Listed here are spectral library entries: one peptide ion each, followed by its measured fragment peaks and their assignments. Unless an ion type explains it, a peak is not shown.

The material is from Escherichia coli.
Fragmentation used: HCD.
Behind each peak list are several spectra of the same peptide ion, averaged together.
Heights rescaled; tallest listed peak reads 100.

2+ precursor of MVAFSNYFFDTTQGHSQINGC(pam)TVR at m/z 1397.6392
203.121 20 a(2)+
231.116 28 b(2)+
302.153 49 b(3)+
375.234 18 y(3)+
449.222 11 b(4)+
606.303 43 y(5)+
633.267 12 b(6)-NH3+
720.346 79 y(6)+
813.361 33 b(7)+
833.430 37 y(7)+
917.930 12 y(16)++
960.427 15 b(8)+
961.486 42 y(8)+
991.464 19 y(17)++
1048.522 98 y(9)+
1072.998 22 y(18)++
1130.018 13 y(19)++
1173.539 21 y(20)++
1185.579 47 y(10)+
1242.600 100 y(11)+
1247.067 20 y(21)++
1274.070 13 y(22)-NH3++
1282.587 26 y(22)++
1353.630 18 y(12)-NH3+
1370.659 48 y(12)+
1388.629 46 precursor-H2O++
1389.122 95 precursor-NH3++
1471.707 50 y(13)+
1555.732 12 y(14)-NH3+
1572.757 77 y(14)+
1670.769 13 y(15)-NH3+
1687.780 68 y(15)+
1746.759 17 b(15)+
1817.824 12 y(16)-NH3+
1834.854 79 y(16)+
1835.833 56 y(16)+ M+1
1836.808 16 y(16)+ M+2
1981.925 61 y(17)+
2144.975 19 y(18)+
How sure: 99%

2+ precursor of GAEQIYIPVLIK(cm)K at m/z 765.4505
129.066 43 b(2)+
129.102 28 y(1)-H2O+
130.086 12 y(1)-NH3+
136.076 38 immonium Y
147.113 19 y(1)+
169.134 13 PV-CO internal
185.165 13 VL-CO internal
197.129 29 PV internal
201.087 9 AE internal
213.160 10 VL internal
214.155 12 QI-CO internal
240.098 30 b(3)-H2O+
242.150 15 QI internal
258.109 81 b(3)+
329.146 10 AEQ internal
333.214 37 y(2)+
353.183 19 EQI-H2O internal
371.193 10 EQI internal
386.166 33 b(4)+
446.299 17 y(3)+
471.255 11 a(5)+
473.273 9 YIPV internal
482.225 9 b(5)-NH3+
499.253 17 b(5)+
559.384 16 y(4)+
609.396 9 PVLIK(cm) internal
662.313 9 b(6)+
755.504 100 y(6)+
868.593 26 y(7)+
1031.652 61 y(8)+
1144.745 21 y(9)+
1145.734 9 y(9)+ M+1
How sure: 99%

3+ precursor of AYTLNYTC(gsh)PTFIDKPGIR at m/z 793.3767
175.121 31 y(1)+
207.114 80 a(2)+
235.108 46 b(2)+
318.148 34 b(3)-H2O+
336.159 32 b(3)+
442.281 42 y(4)+
546.257 100 b(5)-NH3+
570.376 58 y(5)+
572.334 26 y(10)++
685.405 31 y(6)+
776.373 30 y(11)++
945.560 19 y(8)+
956.446 20 y(14)-H2O++
1143.663 71 y(10)+
How sure: 99%